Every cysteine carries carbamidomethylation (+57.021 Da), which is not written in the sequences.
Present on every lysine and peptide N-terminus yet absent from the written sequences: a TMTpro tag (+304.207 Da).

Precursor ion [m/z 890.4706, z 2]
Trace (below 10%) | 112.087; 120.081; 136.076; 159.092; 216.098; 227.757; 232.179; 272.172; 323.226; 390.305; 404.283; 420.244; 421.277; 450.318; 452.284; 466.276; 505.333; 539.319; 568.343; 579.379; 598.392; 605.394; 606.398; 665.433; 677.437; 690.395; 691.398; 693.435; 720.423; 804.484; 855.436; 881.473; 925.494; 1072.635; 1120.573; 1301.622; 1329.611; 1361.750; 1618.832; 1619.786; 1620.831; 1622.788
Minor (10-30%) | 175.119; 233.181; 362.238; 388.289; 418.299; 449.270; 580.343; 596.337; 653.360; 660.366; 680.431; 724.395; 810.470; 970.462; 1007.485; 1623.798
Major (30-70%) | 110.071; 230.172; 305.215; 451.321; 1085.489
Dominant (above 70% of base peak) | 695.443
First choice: GSFGAMDDPFK
Match confidence: secure
Other candidates: none in contention
Modifications: only the fixed ones | Calculated monoisotopic mass: 1778.9159 Da | Share of listed intensity explained: 50% | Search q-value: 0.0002
Ion assignments: y1 451.321 | y2 598.392 | y3 695.443 | y4 810.470 | y5 925.494 | b1 362.238 | b2 449.270 | b3 596.337 | b4 653.360 | b5 724.395 | b6 855.436 | b7 970.462 | b8 1085.489 | b10 1329.611 | a2 421.277 | a3 568.343 | a10 1301.622 | immonium F 120.081 | whole tag 305.215

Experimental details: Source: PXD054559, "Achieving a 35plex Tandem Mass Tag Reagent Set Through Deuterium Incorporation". Taxon: Homo sapiens. Experimental condition: material: cells. Digestion protease: trypsin. The fragments were produced by HCD.